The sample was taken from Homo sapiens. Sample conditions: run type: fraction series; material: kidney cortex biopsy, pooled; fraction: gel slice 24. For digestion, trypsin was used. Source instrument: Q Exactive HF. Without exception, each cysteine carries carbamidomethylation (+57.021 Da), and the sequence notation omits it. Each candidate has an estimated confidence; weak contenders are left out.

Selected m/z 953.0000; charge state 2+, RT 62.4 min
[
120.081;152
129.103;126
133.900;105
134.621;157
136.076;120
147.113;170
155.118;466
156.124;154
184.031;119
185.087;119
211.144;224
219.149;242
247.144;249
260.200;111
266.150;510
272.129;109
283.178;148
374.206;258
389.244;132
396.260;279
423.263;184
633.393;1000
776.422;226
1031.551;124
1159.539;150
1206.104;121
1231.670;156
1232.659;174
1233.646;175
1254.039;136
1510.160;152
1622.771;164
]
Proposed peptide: [Delta:H(2)C(2)]-QKLFQEDDEIPLYLK
Est. probability: 90%
Calculated mass: 1903.9931 Da
Precursor error: -4.0 ppm
Matched intensity: 47%
Cleavages seen: 7 of 14
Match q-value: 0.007
Protein match: Cytochrome c oxidase subunit 7A2, mitochondrial (COX7A2, P14406)
Residues: 32-46
Organism: Homo sapiens
Precursor neutral mass: 1903.985 Da
Order not shown by the fragments: Q1-K2, F4-E9, P11-L12
Fragment ions: imm(F) (120.08), y1-H2O (129.10), imm(Y) (136.08), y1 (147.11), internal IP (211.14), y2 (260.20), b2-NH3 (266.15), b2 (283.18), b3 (396.26), y3 (423.26), y5 (633.39), b9 (1159.54)